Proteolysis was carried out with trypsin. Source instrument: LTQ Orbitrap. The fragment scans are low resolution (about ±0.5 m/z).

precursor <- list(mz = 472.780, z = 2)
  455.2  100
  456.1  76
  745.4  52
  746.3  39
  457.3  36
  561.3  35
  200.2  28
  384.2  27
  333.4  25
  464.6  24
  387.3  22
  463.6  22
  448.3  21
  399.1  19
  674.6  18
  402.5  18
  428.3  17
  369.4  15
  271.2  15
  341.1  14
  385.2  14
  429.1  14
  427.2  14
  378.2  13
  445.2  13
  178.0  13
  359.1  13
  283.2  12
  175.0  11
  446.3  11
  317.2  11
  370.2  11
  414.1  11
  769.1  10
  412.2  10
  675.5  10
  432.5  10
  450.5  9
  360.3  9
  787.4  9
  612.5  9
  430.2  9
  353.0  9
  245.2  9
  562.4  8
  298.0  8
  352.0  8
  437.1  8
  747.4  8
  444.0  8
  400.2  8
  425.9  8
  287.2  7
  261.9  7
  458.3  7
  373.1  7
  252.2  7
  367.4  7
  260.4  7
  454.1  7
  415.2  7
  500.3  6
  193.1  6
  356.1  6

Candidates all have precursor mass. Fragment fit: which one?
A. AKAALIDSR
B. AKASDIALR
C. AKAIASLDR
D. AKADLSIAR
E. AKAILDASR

E; AKAILDASR. Ion types: b and y; matched: 11 for A, 9 for B, 13 for C, 10 for D and 15 for E.

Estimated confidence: almost certain
Fragment assignments:
  175.0 y(1)
  200.2 b(2)
  245.2 y(2)-NH3
  271.2 b(3)
  333.4 y(3)
  367.4 b(4)-NH3
  384.2 b(4)
  448.3 y(4)
  561.3 y(5)
  562.4 y(5) iso1
  612.5 b(6)
  674.6 y(6)
  675.5 y(6) iso1
  745.4 y(7)